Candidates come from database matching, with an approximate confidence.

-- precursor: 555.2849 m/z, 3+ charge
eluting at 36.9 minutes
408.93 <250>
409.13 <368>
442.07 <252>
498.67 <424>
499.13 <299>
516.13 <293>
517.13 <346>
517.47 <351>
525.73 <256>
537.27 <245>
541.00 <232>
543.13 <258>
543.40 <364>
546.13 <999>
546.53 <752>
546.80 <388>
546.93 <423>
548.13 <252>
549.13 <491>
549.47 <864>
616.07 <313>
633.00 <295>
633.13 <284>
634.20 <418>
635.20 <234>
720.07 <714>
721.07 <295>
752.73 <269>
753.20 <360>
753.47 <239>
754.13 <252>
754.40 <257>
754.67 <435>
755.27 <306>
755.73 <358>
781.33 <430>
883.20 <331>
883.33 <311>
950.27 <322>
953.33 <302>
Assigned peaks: 409.13 y3, 546.13 y4, 633.00 y5, 720.07 y6, 883.20 y7, 442.07 y7^2, 634.20 b2, 781.33 b3, 753.20 a3, 516.13 b5^2 or y8^2, 549.47 precursor-H2O^3, 721.07 y6 iso1
What it could be: {"(+304.21)-K(+114.03)SFYSSHYAR": "90%"}
Molecular formula: C70[13C]7H111N17[15N]2O22; Precursor error: +0.1 ppm; Bond coverage: 6 of 9; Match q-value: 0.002; Species: Homo sapiens; Observed mass: 1662.833 Da; Residues whose order the peaks leave open: K1-S2, Y8-R10

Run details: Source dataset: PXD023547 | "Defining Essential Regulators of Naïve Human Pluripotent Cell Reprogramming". Species of origin: Homo sapiens. Recorded for this sample: material: pluripotent stem cell chromatin; extract: anti-PCGF3+5 chromatin immunoprecipitation (RIME). Proteolysis was carried out with trypsin. These are CID spectra acquired on Orbitrap Fusion Lumos. Fragment masses are of low resolution, good to about 0.5 m/z.